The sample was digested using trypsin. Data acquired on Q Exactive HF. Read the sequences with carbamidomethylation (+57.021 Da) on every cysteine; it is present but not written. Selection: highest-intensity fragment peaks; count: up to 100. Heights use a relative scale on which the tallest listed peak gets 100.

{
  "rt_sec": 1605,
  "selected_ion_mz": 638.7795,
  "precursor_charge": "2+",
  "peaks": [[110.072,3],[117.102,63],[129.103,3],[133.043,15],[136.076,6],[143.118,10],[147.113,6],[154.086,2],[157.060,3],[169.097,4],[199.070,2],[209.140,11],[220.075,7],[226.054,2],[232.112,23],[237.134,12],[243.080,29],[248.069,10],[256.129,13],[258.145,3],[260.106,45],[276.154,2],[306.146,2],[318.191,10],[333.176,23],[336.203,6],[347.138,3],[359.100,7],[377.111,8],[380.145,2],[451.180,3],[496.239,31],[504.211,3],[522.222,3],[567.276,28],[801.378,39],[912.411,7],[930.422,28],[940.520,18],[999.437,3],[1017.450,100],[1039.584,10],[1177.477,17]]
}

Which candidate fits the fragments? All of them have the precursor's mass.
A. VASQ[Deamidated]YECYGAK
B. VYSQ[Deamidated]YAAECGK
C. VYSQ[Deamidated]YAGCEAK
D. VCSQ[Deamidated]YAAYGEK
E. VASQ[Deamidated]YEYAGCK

Which one? D, VCSQ[Deamidated]YAAYGEK. Counting the matched b and y ions gives 3 for A, 2 for B, 2 for C, 11 for D and 3 for E.

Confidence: 0.99
Peak assignments: 129.103 (y1-H2O), 133.043 (immonium C(cam)), 136.076 (immonium Y), 147.113 (y1), 220.075 (int. CS-CO), 232.112 (a2), 248.069 (int. CS), 258.145 (y2-H2O), 260.106 (b2), 276.154 (y2), 306.146 (int. YAA), 333.176 (y3), 347.138 (b3), 359.100 (int. CSQ[Deamidated]-H2O), 377.111 (int. CSQ[Deamidated]), 380.145 (int. SQ[Deamidated]Y), 451.180 (int. SQ[Deamidated]YA), 496.239 (y4), 567.276 (y5), 801.378 (y7), 912.411 (y8-H2O), 930.422 (y8), 999.437 (y9-H2O), 1017.450 (y9), 1177.477 (y10)